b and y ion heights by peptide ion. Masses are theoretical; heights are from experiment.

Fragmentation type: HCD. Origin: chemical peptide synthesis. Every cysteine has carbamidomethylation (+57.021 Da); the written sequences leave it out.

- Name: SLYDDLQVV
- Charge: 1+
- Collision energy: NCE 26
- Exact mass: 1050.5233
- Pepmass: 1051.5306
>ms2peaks
934.452 : 100 (b8)
835.383 : 87 (b7)
707.325 : 63 (b6)
594.241 : 60 (b5)
345.213 : 22 (y3)
479.214 : 22 (b4)
201.123 : 13 (b2)
364.187 : 10 (b3)
118.086 : 5 (y1)
$$$$

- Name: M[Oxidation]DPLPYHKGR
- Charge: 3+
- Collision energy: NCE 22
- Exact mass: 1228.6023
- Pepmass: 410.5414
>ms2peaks
484.277 : 100 (y8(2+))
379.209 : 55 (y6(2+))
263.070 : 27 (b2)
757.410 : 18 (y6)
541.791 : 13 (y9(2+))
435.751 : 11 (y7(2+))
360.235 : 6 (y3)
497.294 : 4 (y4)
249.151 : 4 (y4(2+))
232.140 : 2 (y2)
175.119 : 1 (y1)
660.358 : 1 (y5)
473.206 : 1 (b4)
330.682 : 1 (y5(2+))
360.122 : 1 (b3)
570.259 : 1 (b5)
435.694 : 1 (b7(2+))
870.494 : 1 (y7)
180.621 : 1 (y3(2+))
$$$$

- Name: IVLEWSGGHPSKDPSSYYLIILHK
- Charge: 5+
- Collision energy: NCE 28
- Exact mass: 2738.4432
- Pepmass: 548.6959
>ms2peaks
762.395 : 100 (y20(3+))
213.160 : 69 (b2)
700.369 : 47 (y19(3+))
805.409 : 42 (y21(3+))
510.340 : 30 (y4)
623.424 : 28 (y5)
671.358 : 20 (y18(3+))
736.508 : 17 (y6)
667.379 : 16 (y11(2+))
397.256 : 14 (y3)
899.571 : 11 (y7)
147.113 : 10 (y1)
284.172 : 10 (y2)
880.983 : 10 (y15(2+))
587.658 : 8 (y15(3+))
668.655 : 6 (b18(3+))
326.244 : 5 (b3)
652.351 : 5 (y17(3+))
312.216 : 4 (y5(2+))
450.289 : 4 (y7(2+))
646.343 : 4 (b12(2+))
368.758 : 4 (y6(2+))
1002.479 : 3 (b18(2+))
255.674 : 3 (y4(2+))
641.366 : 3 (b5)
455.286 : 3 (b4)
$$$$

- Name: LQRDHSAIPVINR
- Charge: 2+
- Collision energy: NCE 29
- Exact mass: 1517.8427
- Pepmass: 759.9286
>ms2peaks
513.278 : 100 (b4)
1006.579 : 92 (y9)
921.490 : 71 (b8)
175.119 : 62 (y1)
598.367 : 58 (y5)
398.251 : 30 (b3)
1121.606 : 30 (y10)
1344.738 : 27 (b12)
559.309 : 25 (b10(2+))
461.249 : 22 (b8(2+))
639.357 : 18 (y11(2+))
1117.611 : 15 (b10)
808.406 : 14 (b7)
869.520 : 14 (y8)
782.488 : 13 (y7)
711.451 : 13 (y6)
509.775 : 10 (b9(2+))
402.246 : 9 (y3)
615.851 : 8 (b11(2+))
650.337 : 7 (b5)
1230.695 : 7 (b11)
289.162 : 7 (y2)
242.150 : 7 (b2)
404.707 : 6 (b7(2+))
$$$$

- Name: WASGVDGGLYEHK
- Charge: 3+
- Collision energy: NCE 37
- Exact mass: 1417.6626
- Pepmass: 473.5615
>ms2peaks
284.172 : 100 (y2)
576.278 : 68 (y4)
918.432 : 49 (y8)
803.405 : 43 (y7)
413.214 : 23 (y3)
147.113 : 21 (y1)
746.383 : 18 (y6)
689.362 : 12 (y5)
258.124 : 11 (b2)
402.206 : 9 (y7(2+))
459.719 : 7 (y8(2+))
288.642 : 7 (y4(2+))
501.246 : 7 (b5)
373.695 : 6 (y6(2+))
345.184 : 5 (y5(2+))
1074.521 : 5 (y10)
1017.500 : 4 (y9)
207.111 : 2 (y3(2+))
$$$$

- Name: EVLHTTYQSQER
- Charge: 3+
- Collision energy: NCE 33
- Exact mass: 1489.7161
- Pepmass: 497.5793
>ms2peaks
519.252 : 100 (y4)
647.311 : 28 (y5)
175.119 : 21 (y1)
432.220 : 21 (y3)
304.162 : 13 (y2)
681.357 : 7 (b6)
1012.469 : 6 (y8)
810.374 : 5 (y6)
844.420 : 4 (b7)
479.261 : 4 (b4)
260.130 : 4 (y4(2+))
575.268 : 4 (y9(2+))
911.422 : 3 (y7)
229.118 : 3 (b2)
580.309 : 3 (b5)
631.810 : 2 (y10(2+))
324.159 : 1 (y5(2+))
405.691 : 1 (y6(2+))
216.614 : 1 (y3(2+))
594.288 : 1 (b10(2+))
$$$$